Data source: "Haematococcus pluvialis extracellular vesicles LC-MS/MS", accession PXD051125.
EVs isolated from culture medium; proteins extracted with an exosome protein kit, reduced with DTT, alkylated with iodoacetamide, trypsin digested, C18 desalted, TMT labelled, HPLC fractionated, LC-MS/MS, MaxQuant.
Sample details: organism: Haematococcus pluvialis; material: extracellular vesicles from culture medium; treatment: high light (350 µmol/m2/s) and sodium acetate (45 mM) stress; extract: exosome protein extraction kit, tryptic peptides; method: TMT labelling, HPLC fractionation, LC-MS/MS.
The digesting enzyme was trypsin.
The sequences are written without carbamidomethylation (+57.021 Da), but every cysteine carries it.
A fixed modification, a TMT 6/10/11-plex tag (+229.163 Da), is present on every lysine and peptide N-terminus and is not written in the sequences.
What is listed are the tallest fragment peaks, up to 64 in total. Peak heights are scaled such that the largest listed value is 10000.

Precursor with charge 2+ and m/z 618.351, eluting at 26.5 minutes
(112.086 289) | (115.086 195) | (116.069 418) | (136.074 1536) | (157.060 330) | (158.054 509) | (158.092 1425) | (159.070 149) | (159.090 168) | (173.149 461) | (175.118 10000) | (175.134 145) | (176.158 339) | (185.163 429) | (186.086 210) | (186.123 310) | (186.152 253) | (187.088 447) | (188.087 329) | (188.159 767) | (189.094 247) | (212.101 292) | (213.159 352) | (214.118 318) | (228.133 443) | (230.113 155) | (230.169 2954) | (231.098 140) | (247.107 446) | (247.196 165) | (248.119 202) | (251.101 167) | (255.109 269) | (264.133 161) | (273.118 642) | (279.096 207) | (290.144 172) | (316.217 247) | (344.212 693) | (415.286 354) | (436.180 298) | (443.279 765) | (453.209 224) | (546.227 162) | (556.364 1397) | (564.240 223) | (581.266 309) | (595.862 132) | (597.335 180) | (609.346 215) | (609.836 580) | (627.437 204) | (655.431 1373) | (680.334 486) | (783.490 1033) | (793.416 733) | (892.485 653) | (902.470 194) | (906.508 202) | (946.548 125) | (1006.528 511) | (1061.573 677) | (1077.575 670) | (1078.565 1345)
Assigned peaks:
y1 +R: 175.118
y2 +D: 290.144
y3 +Y: 453.209
y4 +Q: 581.266
y5 +V: 680.334
y6 +L: 793.416
y7 +V: 892.485
b1 +N: 344.212
b2 +V: 443.279
b3 +L: 556.364
b4 +V: 655.431
b5 +Q: 783.490
b6 +Y: 946.548
b7 +D: 1061.573
y1-NH3: 158.092
y2-NH3: 273.118
y3-NH3: 436.180
y4-NH3: 564.240
a1: 316.217
a2: 415.286
a4: 627.437
p-H2O 2+: 609.346
p-NH3 2+: 609.836
internal VL-CO: 185.163
internal VL: 213.159
internal VQ: 228.133
internal YD-CO: 251.101
internal YD: 279.096
Imm-R-NH3: 112.086
Imm-Y: 136.074
whole tag: 230.169
Suggested sequence: NVLVQYDR
Probability: 99%
Not ruled out: none found
PTMs: only the fixed ones | Molecular formula: C52[13C]4H91N14[15N]O16 | Theoretical neutral mass: 1234.6873 Da | Backbone bonds with an ion: 7 of 7 | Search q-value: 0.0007 | From protein: Peptidase A1 domain-containing protein (HaLaN_23580, A0A6A0A1R3) | Location: 242-249